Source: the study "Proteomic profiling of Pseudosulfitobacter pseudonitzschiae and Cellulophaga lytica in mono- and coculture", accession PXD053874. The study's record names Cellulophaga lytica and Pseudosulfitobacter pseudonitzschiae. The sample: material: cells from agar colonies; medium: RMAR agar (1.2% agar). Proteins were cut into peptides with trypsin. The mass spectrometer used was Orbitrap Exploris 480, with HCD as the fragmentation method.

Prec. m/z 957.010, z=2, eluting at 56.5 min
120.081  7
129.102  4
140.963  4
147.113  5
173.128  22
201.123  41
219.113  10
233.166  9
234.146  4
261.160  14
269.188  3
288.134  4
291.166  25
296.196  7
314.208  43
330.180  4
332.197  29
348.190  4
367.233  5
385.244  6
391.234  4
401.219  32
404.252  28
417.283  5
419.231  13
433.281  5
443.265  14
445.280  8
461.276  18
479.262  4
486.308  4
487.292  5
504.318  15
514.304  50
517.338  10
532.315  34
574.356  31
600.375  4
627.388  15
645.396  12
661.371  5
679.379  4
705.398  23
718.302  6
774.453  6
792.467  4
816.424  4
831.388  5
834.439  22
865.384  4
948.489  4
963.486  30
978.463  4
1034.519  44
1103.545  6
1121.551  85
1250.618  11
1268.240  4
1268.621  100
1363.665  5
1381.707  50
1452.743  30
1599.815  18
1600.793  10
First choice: SIIFALFSAEEMGLLGSK, 99%
Formula: C88H141N19O26S
Calculated monoisotopic mass: 1912.0016 Da
Bonds covered: 16 of 17
Source protein: Peptidase M28 (Celly_2073, F0REB9)
Position in protein: 165-182
Measured neutral mass: 1912.005 Da
Assigned peaks: {"Imm-F": 120.081, "y(1)-18": 129.102, "y(1)": 147.113, "a(2)": 173.128, "b(2)": 201.123, "int. FA": 219.113, "int. IF-28": 233.166, "y(2)": 234.146, "int. IF": 261.160, "y(3)": 291.166, "b(3)-18": 296.196, "b(3)": 314.208, "int. LFS-18": 330.180, "int. IFA": 332.197, "int. LFS": 348.190, "y(4)": 404.252, "int. ALFS": 419.231, "a(4)": 433.281, "b(4)-18": 443.265, "int. IIFA": 445.280, "b(4)": 461.276, "a(5)": 504.318, "b(5)-18": 514.304, "y(5)": 517.338, "b(5)": 532.315, "y(6)": 574.356, "b(6)-18": 627.388, "b(6)": 645.396, "y(7)": 705.398, "b(7)-18": 774.453, "b(7)": 792.467, "y(8)-18": 816.424, "y(8)": 834.439, "prec-17^2": 948.489, "y(9)": 963.486, "y(10)": 1034.519, "y(11)-18": 1103.545, "y(11)": 1121.551, "y(12)-18": 1250.618, "y(12)": 1268.621, "y(13)": 1381.707, "y(14)": 1452.743, "y(15)": 1599.815}